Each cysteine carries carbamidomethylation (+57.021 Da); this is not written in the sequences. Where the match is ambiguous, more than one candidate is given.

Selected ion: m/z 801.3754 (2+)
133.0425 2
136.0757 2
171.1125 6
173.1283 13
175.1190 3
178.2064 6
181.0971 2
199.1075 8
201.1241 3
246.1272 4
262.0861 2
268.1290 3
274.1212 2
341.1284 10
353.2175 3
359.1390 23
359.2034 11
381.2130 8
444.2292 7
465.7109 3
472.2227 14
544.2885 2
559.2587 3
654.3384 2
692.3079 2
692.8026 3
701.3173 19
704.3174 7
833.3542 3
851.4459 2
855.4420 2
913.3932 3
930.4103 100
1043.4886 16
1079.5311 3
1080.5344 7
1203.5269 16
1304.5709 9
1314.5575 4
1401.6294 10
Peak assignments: 175.12 y1 +R | 359.20 y3 +PS | 544.29 y5 +GQ | 704.32 y6 +C | 833.35 y7 +E | 930.41 y8 +P | 465.71 y8²⁺ | 1043.49 y9 +L | 1203.53 y10 +C | 1304.57 y11 +T | 1401.63 y12 +P | 701.32 y12²⁺ | 201.12 b2 +SL | 559.26 b5 +PTC | 913.39 y8-NH3 | 692.31 y12-H2O²⁺ | 692.80 y12-NH3²⁺ | 381.21 b4-H2O | 654.34 b6-H2O | 173.13 a2 | 171.11 internal-PT-CO | 181.10 internal-PT-H2O | 199.11 internal-PT | 246.13 internal-CL-CO | 262.09 internal-TC | 274.12 internal-CL | 341.13 internal-PTC-H2O | 359.14 internal-PTC | 472.22 internal-LPTC | 133.04 immonium C(cam)
Sequence: SLPTCLPECGQPSR
Confidence in the match: almost certain, 99%
Formula: C65H108N20O23S2 | Precursor mass error: +1.6 ppm | Cleavages seen: 10 of 13 | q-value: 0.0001 | From protein: Mannan-binding lectin serine protease 1 (MASP1, F7HR39) | Species: Macaca mulatta | Neutral mass: 1600.736 Da | Residues the ladder does not order: S1-L2, G10-Q11, P12-S13

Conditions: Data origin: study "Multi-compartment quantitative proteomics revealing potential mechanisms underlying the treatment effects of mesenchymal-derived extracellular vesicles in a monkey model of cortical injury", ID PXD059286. Sample species: Macaca mulatta. Sample conditions: material: depleted plasma; health: cortical injury of primary motor cortex; time: 14 days after injury (before second infusion). For digestion, trypsin was used. Instrument = Orbitrap Fusion Lumos; fragmentation = HCD.